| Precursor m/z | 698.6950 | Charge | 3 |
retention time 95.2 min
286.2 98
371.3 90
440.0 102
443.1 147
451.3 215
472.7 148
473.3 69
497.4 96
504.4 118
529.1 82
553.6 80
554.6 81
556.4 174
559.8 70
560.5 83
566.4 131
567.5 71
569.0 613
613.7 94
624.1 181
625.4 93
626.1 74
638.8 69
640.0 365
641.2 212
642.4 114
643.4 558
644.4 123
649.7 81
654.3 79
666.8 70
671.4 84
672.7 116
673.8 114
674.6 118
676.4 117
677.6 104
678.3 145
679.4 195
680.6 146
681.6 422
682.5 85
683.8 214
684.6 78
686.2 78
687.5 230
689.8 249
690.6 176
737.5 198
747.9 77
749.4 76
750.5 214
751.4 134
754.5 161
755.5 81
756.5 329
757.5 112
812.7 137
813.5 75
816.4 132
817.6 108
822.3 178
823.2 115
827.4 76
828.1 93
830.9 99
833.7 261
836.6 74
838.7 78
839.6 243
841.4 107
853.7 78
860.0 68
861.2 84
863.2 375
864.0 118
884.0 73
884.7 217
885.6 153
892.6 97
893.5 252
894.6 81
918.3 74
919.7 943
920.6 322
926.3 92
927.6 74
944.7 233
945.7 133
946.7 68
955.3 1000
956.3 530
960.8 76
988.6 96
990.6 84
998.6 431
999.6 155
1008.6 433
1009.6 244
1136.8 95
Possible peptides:
1. [Carbamidomethyl]-KALTETDGDIDKAIDYLR: 80%
Neutral mass: 2093.063 Da
Fragment annotation: y17++ at 955.3; y16++ at 919.7; y15++ at 863.2; y11++ at 640.0; y3 at 451.3; y6 at 750.5; y5 at 679.4; b15++ at 822.3; y14++ at 812.7; y6 M+1 at 751.4; b7 at 816.4; y4 at 566.4; y13++ at 747.9; b17++ at 960.8

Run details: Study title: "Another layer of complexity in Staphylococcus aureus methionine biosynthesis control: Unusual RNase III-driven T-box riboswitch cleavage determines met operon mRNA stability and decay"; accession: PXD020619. Sample from Staphylococcus aureus subsp. aureus str. Newman. Enzyme used for proteolysis: trypsin. MS2 fragmentation method: CID. Fragments were measured at unit resolution, so match them within 0.5 m/z.